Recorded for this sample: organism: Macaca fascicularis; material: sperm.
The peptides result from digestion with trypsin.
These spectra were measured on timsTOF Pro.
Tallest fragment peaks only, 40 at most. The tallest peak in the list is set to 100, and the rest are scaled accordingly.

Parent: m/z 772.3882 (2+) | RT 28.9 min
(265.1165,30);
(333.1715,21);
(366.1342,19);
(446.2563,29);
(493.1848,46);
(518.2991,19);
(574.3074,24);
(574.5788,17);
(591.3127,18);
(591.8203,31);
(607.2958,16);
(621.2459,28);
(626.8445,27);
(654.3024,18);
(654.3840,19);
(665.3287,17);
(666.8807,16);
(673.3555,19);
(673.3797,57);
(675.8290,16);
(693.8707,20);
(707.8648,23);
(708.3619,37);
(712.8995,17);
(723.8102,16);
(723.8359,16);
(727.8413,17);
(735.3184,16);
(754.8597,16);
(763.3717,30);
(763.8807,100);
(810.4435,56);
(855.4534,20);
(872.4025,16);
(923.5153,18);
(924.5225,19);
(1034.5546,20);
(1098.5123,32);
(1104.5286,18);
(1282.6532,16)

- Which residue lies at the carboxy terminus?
  It is lysine (K).

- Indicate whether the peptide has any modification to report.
  No, nothing to report.

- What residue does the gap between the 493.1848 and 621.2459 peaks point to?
  Measured gap 128.0611 versus residue mass 128.0586: a match to glutamine (Q).

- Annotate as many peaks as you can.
  333.1715 is y3 +ADK, 446.2563 is y4 +L, 574.3074 is y5 +Q, 673.3797 is y6 +V, 810.4435 is y7 +H, 923.5153 is y8 +L, 707.8648 is y12++, 493.1848 is b4, 621.2459 is b5 +Q, 1098.5123 is b9, 1282.6532 is b11 +LA, 1034.5546 is y9-NH3, 265.1165 is a2, 763.3717 is precursor-H2O++, 763.8807 is precursor-NH3++, 708.3619 is y12++ isotope, 924.5225 is y8 isotope

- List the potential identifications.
  EYAEQLHVQLADK (near certain)

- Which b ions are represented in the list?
  b4, b5, b9 and b11.

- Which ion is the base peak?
  m/z 763.8807 = precursor-NH3++; the whole peptide after loss of ammonia.